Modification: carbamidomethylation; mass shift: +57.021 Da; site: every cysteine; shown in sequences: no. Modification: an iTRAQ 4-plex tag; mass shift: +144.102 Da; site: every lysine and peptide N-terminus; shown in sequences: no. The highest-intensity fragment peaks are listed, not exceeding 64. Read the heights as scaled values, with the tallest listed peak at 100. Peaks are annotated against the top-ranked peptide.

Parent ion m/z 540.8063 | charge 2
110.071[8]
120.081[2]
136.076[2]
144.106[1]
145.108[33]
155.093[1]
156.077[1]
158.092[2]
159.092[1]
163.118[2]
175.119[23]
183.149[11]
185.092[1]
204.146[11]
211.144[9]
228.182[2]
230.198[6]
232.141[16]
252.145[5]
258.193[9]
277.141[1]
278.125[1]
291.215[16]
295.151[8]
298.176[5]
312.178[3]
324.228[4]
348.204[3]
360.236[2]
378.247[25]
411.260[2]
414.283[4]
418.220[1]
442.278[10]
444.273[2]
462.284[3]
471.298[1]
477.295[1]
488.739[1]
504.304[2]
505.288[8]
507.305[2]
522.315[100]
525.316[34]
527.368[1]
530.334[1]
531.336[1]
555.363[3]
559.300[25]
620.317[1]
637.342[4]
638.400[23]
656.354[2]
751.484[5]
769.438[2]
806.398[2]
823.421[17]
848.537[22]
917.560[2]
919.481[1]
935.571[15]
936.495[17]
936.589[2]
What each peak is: 522.315 [y4], 145.108 [cleaved tag], 559.300 [b3], 175.119 [y1], 823.421 [y6], 183.149 [int. PI-CO], 211.144 [int. PI], 258.193 [b1], 505.288 [y4-NH3], 110.071 [imm. H], 295.151 [y2-NH3], 230.198 [a1], 637.342 [y5], 312.178 [y2], 348.204 [int. PIH], 158.092 [y1-NH3], 769.438 [b5], 504.304 [y4-H2O], 806.398 [y6-NH3], 656.354 [b4], 444.273 [b2], 620.317 [y5-NH3], 159.092 [imm. W]
Peptide call: IWDPIHR
Confidence in the match: almost certain, 99%
Molecular formula: C48[13C]3H77N14[15N]O11; Monoisotopic mass: 1079.5998 Da; Explained intensity: 53%; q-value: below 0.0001; Precursor neutral mass: 1079.598 Da

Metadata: The sample was obtained from Mus musculus. The digest was prepared with trypsin. Acquisition was done on Q Exactive.